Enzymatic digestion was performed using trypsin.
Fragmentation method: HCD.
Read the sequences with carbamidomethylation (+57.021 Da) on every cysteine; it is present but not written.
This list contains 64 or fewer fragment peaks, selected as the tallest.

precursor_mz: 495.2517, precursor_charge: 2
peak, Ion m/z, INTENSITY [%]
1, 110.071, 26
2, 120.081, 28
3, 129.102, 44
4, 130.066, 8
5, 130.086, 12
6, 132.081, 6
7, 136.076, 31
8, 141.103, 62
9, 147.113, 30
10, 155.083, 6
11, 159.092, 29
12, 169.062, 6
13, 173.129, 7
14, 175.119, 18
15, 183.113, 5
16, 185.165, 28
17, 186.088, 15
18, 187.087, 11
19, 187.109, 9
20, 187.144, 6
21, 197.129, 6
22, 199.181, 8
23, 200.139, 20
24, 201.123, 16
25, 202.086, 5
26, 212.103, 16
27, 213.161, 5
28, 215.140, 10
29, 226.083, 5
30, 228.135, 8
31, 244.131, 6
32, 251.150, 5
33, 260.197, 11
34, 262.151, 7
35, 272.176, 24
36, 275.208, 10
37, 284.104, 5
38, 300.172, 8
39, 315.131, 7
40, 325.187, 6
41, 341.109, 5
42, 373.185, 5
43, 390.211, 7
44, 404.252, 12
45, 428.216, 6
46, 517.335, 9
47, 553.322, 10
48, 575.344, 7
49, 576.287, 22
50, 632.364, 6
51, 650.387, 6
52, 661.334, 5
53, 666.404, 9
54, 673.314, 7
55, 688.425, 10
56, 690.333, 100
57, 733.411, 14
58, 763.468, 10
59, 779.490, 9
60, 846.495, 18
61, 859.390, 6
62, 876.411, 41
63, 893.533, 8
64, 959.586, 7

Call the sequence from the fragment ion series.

The neutral mass of the precursor (m/z 495.2517, 2+) is 988.489 Da.

With water plus a proton (19.018) as the starting point, the y ladder from the C-terminus reads:
y1 175.119: +156.101 = R
y2 262.151: +87.032 = S
y3 390.211: +128.060 = Q
y4 576.287: +186.076 = W
y5 690.333: +114.046 = N
y6 876.411: +186.078 = W
Difference between MH+ and the last y ion: 113.09 = L/I

The matched sequence, IWNWQSR, has a theoretical mass of 988.488 Da. The masses do not tell L from I, so that choice is not read from the ladders.

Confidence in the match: 99%
Marked peaks: 159.092 is Imm-W, 175.119 is y(1), 262.151 is y(2), 272.176 is a(2), 300.172 is b(2), 373.185 is y(3)-NH3, 390.211 is y(3), 576.287 is y(4), 690.333 is y(5), 859.390 is y(6)-NH3, 876.411 is y(6)